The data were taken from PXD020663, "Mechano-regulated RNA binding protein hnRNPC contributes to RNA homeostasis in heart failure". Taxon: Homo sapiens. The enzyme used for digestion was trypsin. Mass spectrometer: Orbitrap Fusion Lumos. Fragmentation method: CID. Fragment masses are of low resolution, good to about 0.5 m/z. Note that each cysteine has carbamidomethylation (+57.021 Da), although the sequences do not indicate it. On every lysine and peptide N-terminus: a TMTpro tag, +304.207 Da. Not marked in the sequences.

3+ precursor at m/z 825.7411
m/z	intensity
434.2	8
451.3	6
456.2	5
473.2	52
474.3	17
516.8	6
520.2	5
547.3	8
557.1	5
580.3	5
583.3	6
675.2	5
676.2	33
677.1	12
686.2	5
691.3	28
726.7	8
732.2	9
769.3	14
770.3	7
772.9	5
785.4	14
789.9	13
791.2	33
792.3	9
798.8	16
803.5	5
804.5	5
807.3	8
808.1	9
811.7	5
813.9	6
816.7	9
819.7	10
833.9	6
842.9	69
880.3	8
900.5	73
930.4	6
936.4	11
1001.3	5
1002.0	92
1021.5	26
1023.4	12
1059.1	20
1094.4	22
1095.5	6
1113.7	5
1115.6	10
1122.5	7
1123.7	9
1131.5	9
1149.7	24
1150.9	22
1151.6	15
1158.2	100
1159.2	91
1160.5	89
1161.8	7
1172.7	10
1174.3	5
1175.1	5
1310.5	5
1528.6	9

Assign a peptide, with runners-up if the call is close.
ELEDRFASEASGYQDNIAR, very strong

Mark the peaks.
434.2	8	b1
451.3	6	?
456.2	5	y4-NH3
473.2	52	y4
474.3	17	?
516.8	6	?
520.2	5	?
547.3	8	b2
557.1	5	?
580.3	5	?
583.3	6	b7++
675.2	5	?
676.2	33	b3
677.1	12	b3 M+1
686.2	5	?
691.3	28	y13++ or b9++
726.7	8	b10++
732.2	9	?
769.3	14	?
770.3	7	?
772.9	5	?
785.4	14	?
789.9	13	b12-H2O++
791.2	33	b4
792.3	9	b4 M+1
798.8	16	b12++
803.5	5	?
804.5	5	?
807.3	8	?
808.1	9	?
811.7	5	?
813.9	6	?
816.7	9	?
819.7	10	precursor-H2O+++
833.9	6	y15-H2O++
842.9	69	y15++
880.3	8	b13++
900.5	73	y16++
930.4	6	b5-NH3
936.4	11	y8
1001.3	5	?
1002.0	92	b15++
1021.5	26	y18++
1023.4	12	y9
1059.1	20	b16++
1094.4	22	y10 or b6
1095.5	6	?
1113.7	5	?
1115.6	10	b17++
1122.5	7	?
1123.7	9	?
1131.5	9	?
1149.7	24	?
1150.9	22	?
1151.6	15	?
1158.2	100	?
1159.2	91	?
1160.5	89	?
1161.8	7	?
1172.7	10	?
1174.3	5	?
1175.1	5	?
1310.5	5	y12
1528.6	9	y14

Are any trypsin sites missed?
Yes: after R5 (1 in all).

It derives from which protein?
Desmin (DES, P17661), residues 351 to 369.

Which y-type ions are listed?
y4, y8, y9, y12, y14, y15, y16 and y18.

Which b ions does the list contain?
b1, b2, b3, b4, b7, b10, b12, b13, b15, b16 and b17.